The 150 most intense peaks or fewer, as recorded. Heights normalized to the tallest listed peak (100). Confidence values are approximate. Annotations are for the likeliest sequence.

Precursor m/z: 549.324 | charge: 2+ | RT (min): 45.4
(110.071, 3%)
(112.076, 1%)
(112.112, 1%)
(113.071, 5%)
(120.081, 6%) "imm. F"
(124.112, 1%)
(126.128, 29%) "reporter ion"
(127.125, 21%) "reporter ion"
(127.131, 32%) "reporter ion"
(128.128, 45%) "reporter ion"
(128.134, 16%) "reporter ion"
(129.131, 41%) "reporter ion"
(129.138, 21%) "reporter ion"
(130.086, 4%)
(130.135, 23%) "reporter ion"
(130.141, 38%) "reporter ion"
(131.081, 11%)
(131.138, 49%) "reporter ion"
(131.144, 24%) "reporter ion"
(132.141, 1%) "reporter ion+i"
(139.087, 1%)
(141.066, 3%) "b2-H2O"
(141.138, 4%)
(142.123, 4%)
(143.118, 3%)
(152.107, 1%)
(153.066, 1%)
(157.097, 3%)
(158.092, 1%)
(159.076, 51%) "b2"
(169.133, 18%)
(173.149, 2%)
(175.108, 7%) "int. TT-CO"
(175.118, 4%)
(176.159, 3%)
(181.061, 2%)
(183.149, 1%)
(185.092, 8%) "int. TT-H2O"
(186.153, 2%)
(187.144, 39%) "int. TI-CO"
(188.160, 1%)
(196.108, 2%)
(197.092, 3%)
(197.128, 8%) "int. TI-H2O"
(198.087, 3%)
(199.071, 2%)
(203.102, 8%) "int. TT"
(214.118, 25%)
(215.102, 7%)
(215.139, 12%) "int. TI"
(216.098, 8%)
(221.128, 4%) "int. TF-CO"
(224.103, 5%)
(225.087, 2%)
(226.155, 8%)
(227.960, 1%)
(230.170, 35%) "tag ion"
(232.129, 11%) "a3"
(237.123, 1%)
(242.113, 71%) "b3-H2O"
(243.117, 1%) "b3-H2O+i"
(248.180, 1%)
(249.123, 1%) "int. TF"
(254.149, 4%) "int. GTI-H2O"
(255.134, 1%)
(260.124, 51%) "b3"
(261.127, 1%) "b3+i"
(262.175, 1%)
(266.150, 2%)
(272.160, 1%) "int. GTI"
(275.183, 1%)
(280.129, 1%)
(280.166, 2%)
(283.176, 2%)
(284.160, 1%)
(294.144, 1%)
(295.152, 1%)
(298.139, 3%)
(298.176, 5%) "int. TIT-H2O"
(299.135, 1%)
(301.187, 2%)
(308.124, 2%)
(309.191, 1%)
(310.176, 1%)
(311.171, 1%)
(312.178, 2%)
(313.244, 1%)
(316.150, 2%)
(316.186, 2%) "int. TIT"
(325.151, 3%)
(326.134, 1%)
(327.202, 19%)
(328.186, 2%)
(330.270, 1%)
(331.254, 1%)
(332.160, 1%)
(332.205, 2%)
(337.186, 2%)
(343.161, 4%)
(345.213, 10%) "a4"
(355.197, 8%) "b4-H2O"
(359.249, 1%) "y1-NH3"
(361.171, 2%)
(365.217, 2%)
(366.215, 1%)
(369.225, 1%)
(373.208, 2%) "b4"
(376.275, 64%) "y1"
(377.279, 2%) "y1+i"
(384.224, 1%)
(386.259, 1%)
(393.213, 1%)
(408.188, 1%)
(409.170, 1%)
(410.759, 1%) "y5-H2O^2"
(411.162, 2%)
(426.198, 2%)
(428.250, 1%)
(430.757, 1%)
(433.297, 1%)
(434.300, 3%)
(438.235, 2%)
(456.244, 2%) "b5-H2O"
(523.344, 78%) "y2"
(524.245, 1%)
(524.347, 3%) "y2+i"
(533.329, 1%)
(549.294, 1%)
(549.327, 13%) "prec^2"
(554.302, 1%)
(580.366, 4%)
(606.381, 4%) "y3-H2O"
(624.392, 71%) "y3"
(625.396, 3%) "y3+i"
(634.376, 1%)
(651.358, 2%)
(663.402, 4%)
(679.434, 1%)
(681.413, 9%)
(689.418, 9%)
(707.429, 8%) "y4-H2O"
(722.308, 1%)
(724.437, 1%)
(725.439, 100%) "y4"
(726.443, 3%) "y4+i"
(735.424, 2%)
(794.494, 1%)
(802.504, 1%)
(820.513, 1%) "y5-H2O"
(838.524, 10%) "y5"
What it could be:
1. TGTITTFK(tmt) - 99%
Modifications: a TMT 6/10/11-plex tag on K8 | Theoretical neutral mass: 1096.6331 Da | Share of listed intensity explained: 79% | Bonds covered: 6 of 7 | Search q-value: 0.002 | From protein: Eukaryotic translation elongation factor 2 (eEF2, P13060) | Taxon: Drosophila melanogaster | Neutral mass: 1096.633 Da | Residues the ladder does not order: T1-G2

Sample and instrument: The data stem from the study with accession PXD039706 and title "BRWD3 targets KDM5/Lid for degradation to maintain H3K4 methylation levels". The sample comes from Drosophila melanogaster. Digestion was done with trypsin. Instrument: Orbitrap Fusion, HCD.